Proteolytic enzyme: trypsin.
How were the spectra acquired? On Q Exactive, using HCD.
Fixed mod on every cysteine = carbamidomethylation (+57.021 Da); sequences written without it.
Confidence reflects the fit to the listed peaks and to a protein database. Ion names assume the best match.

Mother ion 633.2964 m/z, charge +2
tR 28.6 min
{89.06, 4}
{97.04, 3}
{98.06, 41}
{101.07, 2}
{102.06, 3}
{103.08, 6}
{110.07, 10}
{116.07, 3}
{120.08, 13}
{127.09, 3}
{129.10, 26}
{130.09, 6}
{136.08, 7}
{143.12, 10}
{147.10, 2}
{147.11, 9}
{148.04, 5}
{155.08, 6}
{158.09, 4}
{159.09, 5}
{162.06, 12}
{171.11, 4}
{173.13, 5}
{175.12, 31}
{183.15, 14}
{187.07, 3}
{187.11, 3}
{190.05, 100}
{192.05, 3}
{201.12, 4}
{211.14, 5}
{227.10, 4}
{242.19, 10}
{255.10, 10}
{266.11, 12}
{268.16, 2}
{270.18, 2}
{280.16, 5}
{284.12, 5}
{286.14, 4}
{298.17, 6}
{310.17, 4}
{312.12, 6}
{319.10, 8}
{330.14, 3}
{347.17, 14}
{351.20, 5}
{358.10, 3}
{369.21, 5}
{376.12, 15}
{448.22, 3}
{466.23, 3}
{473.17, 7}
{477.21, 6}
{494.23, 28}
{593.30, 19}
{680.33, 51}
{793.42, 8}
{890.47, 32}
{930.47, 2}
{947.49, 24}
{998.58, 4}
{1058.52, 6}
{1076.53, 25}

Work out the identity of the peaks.
y1 +R = 175.12, y3 +GD = 347.17, y4 +F = 494.23, y5 +V = 593.30, y6 +S = 680.33, y7 +L = 793.42, y8 +P = 890.47, y9 +G = 947.49, y10 +E = 1076.53, b1 +(ac)-M(ox) = 190.05, b2 +E = 319.10, b3 +G = 376.12, b4 +P = 473.17, y1-NH3 = 158.09, y3-NH3 = 330.14, y4-NH3 = 477.21, y9-NH3 = 930.47, y10-H2O = 1058.52, b2-CH4SO = 255.10, b3-CH4SO = 312.12, b3-H2O = 358.10, a1 = 162.06, int. GP-CO = 127.09, int. GP = 155.08, int. LS-CO = 173.13, int. PL-CO = 183.15, int. EG = 187.07, int. SV = 187.11, int. LS = 201.12, int. PL = 211.14, int. EGP-H2O = 266.11, int. GPL = 268.16, int. PLS-H2O = 280.16, int. EGP = 284.12, int. PLS = 298.17, immonium E = 102.06, immonium F = 120.08

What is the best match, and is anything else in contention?
(ac)-M(ox)EGPLSVFGDR
Estimated confidence: 99%

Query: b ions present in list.
b1, b2, b3 and b4.

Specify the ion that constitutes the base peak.
The peak at m/z 190.05 is assigned to b1, which represents the first residue (M), charge 1+.

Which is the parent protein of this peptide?
T-complex protein 1 subunit alpha (TCP1, P17987), residues 1 to 11.

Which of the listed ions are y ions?
y1, y3, y4, y5, y6, y7, y8, y9 and y10.